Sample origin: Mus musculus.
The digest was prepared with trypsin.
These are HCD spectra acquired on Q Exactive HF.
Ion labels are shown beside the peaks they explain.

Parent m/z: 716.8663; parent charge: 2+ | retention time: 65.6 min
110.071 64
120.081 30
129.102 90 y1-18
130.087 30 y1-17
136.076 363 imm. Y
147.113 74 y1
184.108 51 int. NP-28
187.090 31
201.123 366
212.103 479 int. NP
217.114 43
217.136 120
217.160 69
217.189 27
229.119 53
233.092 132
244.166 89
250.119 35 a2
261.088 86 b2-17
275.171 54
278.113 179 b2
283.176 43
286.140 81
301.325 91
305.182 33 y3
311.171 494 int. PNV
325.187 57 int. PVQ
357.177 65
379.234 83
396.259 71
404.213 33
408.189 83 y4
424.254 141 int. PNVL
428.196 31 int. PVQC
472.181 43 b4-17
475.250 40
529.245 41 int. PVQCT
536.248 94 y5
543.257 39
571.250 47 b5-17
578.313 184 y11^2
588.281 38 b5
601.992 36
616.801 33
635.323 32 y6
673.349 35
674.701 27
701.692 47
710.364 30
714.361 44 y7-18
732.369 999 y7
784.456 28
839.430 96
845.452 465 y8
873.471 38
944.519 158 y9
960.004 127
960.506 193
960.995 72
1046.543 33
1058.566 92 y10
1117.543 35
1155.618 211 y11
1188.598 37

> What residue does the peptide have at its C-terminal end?
It is lysine (K).

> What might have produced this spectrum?
YNPNVLPVQCTGK 99%